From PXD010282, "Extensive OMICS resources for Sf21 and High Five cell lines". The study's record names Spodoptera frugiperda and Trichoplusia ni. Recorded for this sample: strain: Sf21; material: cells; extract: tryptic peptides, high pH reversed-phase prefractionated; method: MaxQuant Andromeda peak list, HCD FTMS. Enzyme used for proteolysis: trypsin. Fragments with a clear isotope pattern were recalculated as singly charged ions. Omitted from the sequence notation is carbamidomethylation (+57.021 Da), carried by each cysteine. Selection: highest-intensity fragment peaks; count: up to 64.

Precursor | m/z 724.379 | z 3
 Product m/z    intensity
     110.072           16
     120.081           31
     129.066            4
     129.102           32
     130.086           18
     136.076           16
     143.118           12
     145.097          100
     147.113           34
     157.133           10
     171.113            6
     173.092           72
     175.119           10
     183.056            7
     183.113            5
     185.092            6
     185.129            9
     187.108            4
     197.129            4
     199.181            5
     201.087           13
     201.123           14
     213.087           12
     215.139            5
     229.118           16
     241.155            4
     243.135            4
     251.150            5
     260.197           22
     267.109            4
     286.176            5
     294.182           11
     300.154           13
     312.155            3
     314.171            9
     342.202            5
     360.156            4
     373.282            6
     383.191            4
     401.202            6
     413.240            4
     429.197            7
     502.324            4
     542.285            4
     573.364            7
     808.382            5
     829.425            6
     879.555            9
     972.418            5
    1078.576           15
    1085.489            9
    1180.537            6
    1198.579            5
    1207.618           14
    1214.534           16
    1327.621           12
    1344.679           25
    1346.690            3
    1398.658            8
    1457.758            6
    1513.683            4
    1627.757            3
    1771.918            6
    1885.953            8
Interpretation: TALDLAELHEYNEVAEILK
Assignment confidence: almost certain
Runners-up: none close
Modified residues: none
Matched intensity: 73%
Cleavages seen: 13 of 18
Residues whose order the peaks leave open: T1-A2, A6-E7, Y11-V14
Peak assignments:
  147.113 y1+
  260.197 y2+
  373.282 y3+
  502.324 y4+
  573.364 y5+
  1078.576 y9+
  1207.618 y10+
  1344.679 y11+
  1457.758 y12+
  829.425 y14++
  1885.953 y16+
  173.092 b2+
  286.176 b3+
  401.202 b4+
  129.102 y1-H2O+
  130.086 y1-NH3+
  383.191 b4-H2O+
  145.097 a2+
  143.118 int(VA-CO)
  157.133 int(AL-CO)
  171.113 int(VA)
  185.129 int(AL)
  201.087 int(AE)
  201.123 int(LD-CO)
  215.139 int(EL-CO)
  229.118 int(LD)
  243.135 int(EL)
  251.150 int(LH)
  267.109 int(HE)
  300.154 int(ALD)
  314.171 int(LAE)
  342.202 int(LDL)
  413.240 int(ALDL)
  429.197 int(DLAE)
  110.072 imm. H
  136.076 imm. Y